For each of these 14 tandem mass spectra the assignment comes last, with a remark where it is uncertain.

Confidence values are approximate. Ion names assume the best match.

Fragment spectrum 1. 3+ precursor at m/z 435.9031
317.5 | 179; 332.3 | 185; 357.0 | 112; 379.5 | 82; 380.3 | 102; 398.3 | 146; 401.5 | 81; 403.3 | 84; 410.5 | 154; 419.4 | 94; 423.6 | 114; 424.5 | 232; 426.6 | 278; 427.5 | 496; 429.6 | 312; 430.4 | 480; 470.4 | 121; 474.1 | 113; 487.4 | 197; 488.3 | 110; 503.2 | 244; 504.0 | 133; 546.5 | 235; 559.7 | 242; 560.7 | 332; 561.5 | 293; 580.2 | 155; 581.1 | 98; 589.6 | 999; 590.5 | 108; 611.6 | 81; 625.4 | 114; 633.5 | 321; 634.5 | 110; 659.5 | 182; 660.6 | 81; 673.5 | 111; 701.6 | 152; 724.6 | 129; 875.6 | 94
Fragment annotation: 332.3 -> y3 +GKK, 546.5 -> y5 +DV, 633.5 -> y6 +S, 317.5 -> y6²⁺, 410.5 -> y7²⁺ +W, 560.7 -> y10²⁺ +PGF, 589.6 -> y11²⁺ +G, 487.4 -> b5, 673.5 -> b6 +W, 875.6 -> b8 +SD, 470.4 -> b5-NH3, 430.4 -> precursor-H2O³⁺, 634.5 -> y6 isotope
Candidates:
1) KGPGFWSDVGKK (fairly high, 95%)
Residues whose order the peaks leave open: P3-F5, G10-K12

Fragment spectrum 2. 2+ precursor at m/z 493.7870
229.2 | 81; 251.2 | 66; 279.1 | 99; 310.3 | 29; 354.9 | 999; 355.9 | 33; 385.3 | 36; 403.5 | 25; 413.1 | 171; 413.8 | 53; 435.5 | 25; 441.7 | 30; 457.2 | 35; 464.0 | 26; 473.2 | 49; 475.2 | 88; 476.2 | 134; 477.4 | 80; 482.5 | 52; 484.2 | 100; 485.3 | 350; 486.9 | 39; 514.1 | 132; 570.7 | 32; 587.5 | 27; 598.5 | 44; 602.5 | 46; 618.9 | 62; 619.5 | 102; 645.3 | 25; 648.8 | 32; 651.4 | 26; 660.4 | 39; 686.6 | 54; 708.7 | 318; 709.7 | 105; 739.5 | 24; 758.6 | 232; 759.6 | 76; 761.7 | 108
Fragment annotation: no assignments
Candidates: no confident match

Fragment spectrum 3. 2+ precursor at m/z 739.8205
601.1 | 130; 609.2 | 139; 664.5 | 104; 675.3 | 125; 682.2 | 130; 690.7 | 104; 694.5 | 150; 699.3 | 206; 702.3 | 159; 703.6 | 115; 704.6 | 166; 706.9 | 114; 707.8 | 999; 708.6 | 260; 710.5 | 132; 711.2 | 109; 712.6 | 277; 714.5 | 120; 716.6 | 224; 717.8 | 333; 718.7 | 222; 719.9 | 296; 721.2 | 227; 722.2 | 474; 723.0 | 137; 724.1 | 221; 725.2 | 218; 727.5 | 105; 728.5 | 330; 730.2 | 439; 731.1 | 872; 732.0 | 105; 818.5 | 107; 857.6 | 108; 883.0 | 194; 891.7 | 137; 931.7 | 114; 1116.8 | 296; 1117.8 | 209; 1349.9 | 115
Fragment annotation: no assignments
Candidates: no peptide assigned

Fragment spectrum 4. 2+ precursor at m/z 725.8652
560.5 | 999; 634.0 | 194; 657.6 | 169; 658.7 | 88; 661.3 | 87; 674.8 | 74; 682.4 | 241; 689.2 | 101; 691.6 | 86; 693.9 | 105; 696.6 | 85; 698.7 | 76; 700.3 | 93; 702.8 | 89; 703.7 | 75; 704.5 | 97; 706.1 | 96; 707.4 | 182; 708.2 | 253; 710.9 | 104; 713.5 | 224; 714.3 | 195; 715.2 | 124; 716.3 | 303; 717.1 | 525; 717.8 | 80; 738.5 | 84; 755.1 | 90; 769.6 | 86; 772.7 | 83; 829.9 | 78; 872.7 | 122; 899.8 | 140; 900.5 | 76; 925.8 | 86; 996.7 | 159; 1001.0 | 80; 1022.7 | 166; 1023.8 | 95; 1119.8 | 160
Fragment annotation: 1022.7 -> y10, 1119.8 -> y11 +P, 560.5 -> y11²⁺, 634.0 -> y12²⁺ +F, 769.6 -> b7, 682.4 -> y7 or y13²⁺, 717.1 -> precursor-H2O²⁺, 1023.8 -> y10 isotope
Candidates:
1) SPFPPGWPGAQGPR (low, 55%)
2) something else (low, 45%)

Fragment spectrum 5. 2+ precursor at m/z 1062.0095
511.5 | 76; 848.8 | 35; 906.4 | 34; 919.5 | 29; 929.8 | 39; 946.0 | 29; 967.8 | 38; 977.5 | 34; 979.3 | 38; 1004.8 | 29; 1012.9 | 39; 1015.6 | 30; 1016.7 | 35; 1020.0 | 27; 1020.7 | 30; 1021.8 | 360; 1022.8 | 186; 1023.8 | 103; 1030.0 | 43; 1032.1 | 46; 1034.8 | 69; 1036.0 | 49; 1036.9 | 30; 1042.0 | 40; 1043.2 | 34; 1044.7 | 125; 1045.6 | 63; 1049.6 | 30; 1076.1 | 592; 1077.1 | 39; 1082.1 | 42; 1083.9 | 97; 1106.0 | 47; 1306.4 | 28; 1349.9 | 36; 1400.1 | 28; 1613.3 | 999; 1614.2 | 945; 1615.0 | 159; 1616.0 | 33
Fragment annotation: no assignments
Candidates: not identified

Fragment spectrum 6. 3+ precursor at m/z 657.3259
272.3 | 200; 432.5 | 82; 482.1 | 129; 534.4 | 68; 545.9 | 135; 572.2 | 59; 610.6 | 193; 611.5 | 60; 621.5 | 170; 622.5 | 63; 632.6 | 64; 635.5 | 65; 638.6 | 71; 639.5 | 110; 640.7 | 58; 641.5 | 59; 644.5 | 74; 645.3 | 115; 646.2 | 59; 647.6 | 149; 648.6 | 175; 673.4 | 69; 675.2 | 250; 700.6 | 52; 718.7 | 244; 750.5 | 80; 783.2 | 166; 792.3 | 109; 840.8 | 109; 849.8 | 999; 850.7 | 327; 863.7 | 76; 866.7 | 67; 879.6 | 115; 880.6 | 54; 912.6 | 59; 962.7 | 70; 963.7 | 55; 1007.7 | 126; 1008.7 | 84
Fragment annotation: 272.3 -> y2 +PR, 534.4 -> y4 +FD, 621.5 -> y5 +S, 750.5 -> y6 +E, 879.6 -> y7 +E, 1007.7 -> y8 +Q, 635.5 -> y10²⁺ +YV, 700.6 -> b6, 863.7 -> b7 +Y, 432.5 -> b7²⁺, 962.7 -> b8 +V, 482.1 -> b8²⁺, 545.9 -> b9²⁺ +Q, 610.6 -> b10²⁺ +E, 675.2 -> b11²⁺ +E, 718.7 -> b12²⁺ +S, 792.3 -> b13²⁺ +F, 849.8 -> b14²⁺ +D, 783.2 -> b13-H2O²⁺ or y13-NH3²⁺, 622.5 -> y5 isotope, 880.6 -> y7 isotope, 963.7 -> b8 isotope, 1008.7 -> y8 isotope
Candidates:
1) HHLIAQYVQEESFDPR as its M+1 isotope (fairly high, 90%)
Residues whose order the peaks leave open: H1-Q6, P15-R16

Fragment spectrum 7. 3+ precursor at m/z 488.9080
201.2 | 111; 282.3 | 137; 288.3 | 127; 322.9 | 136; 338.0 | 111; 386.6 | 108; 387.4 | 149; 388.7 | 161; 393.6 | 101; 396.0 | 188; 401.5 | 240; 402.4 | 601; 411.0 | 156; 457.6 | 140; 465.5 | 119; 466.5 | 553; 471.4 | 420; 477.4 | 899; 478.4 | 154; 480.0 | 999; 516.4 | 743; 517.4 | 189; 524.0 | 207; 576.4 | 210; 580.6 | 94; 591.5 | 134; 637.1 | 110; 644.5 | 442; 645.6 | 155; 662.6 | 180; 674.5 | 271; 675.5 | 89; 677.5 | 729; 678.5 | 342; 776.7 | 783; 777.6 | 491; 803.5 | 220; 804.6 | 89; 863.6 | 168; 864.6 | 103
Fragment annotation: 288.3 -> y2 +IR, 401.5 -> y3 +L, 516.4 -> y4 +D, 644.5 -> y5 +Q, 322.9 -> y5²⁺, 387.4 -> y6²⁺ +E, 338.0 -> b5-H2O²⁺, 803.5 -> b6-H2O, 402.4 -> b6-H2O²⁺, 466.5 -> b7-H2O²⁺, 524.0 -> b8-H2O²⁺, 580.6 -> b9-H2O²⁺, 637.1 -> b10-H2O²⁺, 517.4 -> y4 isotope, 645.6 -> y5 isotope, 804.6 -> b6-H2O isotope
Candidates:
1) EYRDQEQDLIR (fairly high, 95%)
Residues whose order the peaks leave open: E1-Q5, I10-R11

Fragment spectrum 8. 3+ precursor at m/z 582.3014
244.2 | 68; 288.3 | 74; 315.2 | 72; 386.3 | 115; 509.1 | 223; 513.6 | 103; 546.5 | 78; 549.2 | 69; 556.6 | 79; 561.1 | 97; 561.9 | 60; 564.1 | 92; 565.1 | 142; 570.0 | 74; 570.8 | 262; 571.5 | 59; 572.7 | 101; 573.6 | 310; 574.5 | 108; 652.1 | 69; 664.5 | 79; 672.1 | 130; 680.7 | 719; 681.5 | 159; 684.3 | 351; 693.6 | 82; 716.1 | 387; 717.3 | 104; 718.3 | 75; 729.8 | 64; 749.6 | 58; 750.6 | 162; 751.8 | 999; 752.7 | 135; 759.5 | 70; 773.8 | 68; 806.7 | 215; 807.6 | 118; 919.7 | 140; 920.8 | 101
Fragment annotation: 288.3 -> y2 +LR, 680.7 -> y11²⁺, 716.1 -> y12²⁺ +A, 751.8 -> y13²⁺ +A, 244.2 -> b2 +DQ, 315.2 -> b3 +A, 672.1 -> b12²⁺, 759.5 -> y6-H2O, 549.2 -> b10-H2O²⁺, 386.3 -> b4 or y3-NH3
Candidates:
1) DQAAPLKEDFNIDLR (low, 55%)
2) something else (low, 45%)

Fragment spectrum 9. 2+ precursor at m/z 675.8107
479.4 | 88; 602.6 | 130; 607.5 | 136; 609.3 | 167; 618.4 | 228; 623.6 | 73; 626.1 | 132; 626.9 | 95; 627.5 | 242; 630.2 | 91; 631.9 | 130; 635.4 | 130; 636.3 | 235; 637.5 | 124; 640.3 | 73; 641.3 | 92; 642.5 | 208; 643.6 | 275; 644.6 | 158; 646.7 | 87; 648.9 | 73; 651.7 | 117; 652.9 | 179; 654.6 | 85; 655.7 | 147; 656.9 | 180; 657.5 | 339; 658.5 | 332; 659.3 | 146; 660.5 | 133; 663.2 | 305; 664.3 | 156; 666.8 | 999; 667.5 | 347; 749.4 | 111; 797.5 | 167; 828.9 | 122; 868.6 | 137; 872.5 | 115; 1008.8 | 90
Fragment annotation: no assignments
Candidates: no peptide assigned

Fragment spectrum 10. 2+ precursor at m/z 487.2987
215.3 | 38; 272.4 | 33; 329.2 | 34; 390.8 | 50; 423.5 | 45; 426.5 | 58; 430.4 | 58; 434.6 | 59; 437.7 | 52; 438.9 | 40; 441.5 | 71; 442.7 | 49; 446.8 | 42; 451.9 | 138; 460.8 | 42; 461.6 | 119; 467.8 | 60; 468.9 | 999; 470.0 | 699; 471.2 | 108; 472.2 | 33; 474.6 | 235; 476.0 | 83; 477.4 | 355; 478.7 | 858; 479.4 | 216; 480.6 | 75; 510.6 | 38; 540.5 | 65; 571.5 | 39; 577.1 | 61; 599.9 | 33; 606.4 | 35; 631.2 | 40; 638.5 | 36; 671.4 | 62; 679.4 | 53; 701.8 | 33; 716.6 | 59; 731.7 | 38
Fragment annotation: no assignments
Candidates: no reliable match

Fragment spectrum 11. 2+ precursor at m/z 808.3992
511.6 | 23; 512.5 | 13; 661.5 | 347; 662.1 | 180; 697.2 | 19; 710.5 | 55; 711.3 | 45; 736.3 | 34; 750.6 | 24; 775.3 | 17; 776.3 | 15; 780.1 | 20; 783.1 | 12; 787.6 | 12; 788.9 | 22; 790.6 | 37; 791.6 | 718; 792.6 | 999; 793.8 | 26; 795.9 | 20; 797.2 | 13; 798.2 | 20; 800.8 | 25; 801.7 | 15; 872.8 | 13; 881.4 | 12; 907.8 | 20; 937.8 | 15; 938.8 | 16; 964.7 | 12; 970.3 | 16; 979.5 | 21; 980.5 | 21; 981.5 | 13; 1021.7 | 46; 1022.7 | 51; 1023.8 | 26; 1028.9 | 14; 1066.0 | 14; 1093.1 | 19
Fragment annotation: no assignments
Candidates: none found

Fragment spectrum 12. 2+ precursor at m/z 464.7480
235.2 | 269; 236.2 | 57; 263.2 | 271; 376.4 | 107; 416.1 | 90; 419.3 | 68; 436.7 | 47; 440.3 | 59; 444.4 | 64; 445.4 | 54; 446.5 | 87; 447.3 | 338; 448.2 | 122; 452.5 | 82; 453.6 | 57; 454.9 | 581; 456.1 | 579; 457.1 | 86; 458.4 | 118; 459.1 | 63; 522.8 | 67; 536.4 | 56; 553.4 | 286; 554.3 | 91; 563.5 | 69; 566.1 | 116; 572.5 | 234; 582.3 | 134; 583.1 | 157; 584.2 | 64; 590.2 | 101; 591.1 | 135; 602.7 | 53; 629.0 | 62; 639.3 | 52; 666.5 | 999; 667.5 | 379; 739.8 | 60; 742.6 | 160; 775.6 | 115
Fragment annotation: 553.4 -> y4, 666.5 -> y5 +L, 263.2 -> b2 +YV, 376.4 -> b3 +L, 536.4 -> y4-NH3, 235.2 -> a2, 563.5 -> a5, 554.3 -> y4 isotope, 667.5 -> y5 isotope
Candidates:
1) YVLSQYR (very low, 30%)
2) something else (medium, 70%)

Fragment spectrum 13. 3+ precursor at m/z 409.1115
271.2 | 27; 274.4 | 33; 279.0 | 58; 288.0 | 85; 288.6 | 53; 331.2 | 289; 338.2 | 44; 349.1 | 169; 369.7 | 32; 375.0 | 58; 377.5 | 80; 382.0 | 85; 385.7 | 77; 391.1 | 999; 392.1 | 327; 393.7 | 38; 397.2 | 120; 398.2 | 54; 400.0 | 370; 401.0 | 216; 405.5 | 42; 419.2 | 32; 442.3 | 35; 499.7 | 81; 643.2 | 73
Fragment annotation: no assignments
Candidates: no reliable match

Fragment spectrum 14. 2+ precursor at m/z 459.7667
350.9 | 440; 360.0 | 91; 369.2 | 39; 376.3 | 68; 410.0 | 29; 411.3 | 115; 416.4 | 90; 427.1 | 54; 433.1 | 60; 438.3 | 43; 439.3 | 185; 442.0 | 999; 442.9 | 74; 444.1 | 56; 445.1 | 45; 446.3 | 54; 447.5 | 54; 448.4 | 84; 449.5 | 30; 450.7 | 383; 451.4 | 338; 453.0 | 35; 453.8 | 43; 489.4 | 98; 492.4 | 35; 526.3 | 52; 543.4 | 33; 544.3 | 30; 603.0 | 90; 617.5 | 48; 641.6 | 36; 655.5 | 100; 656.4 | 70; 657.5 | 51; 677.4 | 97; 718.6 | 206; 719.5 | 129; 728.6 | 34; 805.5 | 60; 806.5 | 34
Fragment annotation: 489.4 -> y5, 617.5 -> y6 +Q, 718.6 -> y7 +T, 360.0 -> y7²⁺, 805.5 -> y8 +S, 350.9 -> y7-H2O²⁺, 450.7 -> precursor-H2O²⁺, 806.5 -> y8 isotope
Candidates:
1) LSTQGAITK (low, 50%)
2) something else (low, 50%)

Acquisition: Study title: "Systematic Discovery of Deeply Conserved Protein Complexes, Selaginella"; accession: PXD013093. Organism of origin: Selaginella moellendorffii. Proteins were digested with trypsin. Mass spectrometer: Orbitrap Fusion Lumos. Expect fragment mass errors of up to 0.5 m/z.